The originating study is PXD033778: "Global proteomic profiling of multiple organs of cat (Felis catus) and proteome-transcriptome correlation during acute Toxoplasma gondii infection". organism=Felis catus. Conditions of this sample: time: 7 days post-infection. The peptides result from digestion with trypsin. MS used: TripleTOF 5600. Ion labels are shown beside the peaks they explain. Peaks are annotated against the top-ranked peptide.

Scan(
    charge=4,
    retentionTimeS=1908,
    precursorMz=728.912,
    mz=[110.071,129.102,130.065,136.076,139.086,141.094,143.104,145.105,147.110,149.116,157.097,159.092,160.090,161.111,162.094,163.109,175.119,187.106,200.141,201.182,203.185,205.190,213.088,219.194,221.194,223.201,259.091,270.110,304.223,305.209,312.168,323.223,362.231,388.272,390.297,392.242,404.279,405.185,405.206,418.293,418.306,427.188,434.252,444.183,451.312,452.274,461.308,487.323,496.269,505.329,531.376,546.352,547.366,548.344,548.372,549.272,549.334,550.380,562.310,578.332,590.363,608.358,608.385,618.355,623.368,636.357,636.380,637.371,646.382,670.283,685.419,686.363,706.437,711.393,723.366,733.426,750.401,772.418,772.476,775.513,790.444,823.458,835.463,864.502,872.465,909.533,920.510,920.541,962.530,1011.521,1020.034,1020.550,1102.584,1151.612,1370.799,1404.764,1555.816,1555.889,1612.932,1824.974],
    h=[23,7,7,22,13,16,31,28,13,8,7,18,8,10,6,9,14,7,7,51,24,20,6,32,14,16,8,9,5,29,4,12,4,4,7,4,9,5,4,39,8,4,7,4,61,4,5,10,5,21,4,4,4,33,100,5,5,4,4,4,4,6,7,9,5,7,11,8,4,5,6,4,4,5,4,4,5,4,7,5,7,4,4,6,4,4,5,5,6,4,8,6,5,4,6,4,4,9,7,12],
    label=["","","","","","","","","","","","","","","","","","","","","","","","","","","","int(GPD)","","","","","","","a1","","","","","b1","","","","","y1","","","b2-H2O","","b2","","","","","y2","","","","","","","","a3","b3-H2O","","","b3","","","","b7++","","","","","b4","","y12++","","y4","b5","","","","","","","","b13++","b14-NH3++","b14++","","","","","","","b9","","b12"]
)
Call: [iTRAQ8plex]-ISMPGFK[iTRAQ8plex]GEGPDVDVNLPK[iTRAQ8plex]
P(correct): 99%
Alternatives: none found
Elemental formula: C110[13C]21H214N31[15N]3O37S
Theoretical neutral mass: 2911.6245 Da
Share of listed intensity explained: 31%
Backbone bonds with an ion: 13 of 18
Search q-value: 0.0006
Taxon: Felis catus
Precursor neutral mass: 2911.619 Da
Order not shown by the fragments: F6-K7, G8-E9, G10-D12, N16-L17